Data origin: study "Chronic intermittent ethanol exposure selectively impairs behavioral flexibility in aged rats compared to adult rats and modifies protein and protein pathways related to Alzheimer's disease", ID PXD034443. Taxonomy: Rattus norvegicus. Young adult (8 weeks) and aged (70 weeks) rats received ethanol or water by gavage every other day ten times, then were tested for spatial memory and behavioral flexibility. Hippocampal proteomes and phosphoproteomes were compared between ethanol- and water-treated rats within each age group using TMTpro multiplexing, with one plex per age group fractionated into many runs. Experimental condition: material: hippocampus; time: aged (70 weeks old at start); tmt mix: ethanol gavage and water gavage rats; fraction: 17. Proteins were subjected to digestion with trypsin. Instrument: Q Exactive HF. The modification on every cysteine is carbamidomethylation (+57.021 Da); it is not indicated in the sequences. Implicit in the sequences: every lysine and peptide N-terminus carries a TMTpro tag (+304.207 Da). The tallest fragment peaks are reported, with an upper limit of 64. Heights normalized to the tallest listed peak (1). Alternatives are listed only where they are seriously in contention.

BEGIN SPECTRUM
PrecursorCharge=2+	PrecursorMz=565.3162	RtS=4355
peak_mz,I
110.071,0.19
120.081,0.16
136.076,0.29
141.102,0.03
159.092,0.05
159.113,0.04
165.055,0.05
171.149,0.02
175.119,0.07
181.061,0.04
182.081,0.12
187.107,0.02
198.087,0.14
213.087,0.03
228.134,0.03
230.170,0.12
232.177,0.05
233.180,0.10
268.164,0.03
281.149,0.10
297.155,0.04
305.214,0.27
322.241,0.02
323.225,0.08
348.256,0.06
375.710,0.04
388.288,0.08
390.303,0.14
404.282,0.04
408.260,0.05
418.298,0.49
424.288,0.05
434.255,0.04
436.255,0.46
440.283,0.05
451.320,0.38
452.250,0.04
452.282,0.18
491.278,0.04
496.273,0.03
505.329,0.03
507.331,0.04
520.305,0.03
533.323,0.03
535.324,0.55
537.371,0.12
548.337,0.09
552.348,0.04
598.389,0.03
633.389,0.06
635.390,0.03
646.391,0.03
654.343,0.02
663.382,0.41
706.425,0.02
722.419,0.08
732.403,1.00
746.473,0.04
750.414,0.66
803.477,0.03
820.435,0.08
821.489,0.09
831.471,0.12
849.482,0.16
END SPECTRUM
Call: MVQSVVY
Match confidence: 98%
Modified residues: only the fixed ones | Molecular formula: C45[13C]7H85N9[15N]2O14S | Monoisotopic mass: 1128.6174 Da | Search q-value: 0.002 | Protein match: Long-chain-fatty-acid--CoA ligase 6 (Acsl6, P33124) | Protein positions: 329-335 | Measured neutral mass: 1128.618 Da | Peptide ends: one end was not made by the enzyme | Stretches of unproven order: none
Marked peaks:
732.403,b4-H2O
750.414,b4
535.324,b2
436.255,b1
663.382,b3
136.076,imm(Y)
305.214,intact tag
849.482,b5
831.471,b5-H2O
182.081,y1
281.149,y2
821.489,a5
722.419,a4
408.260,a1
507.331,a2
159.113,int. SV-CO
228.134,int. VQ
635.390,a3
187.107,int. SV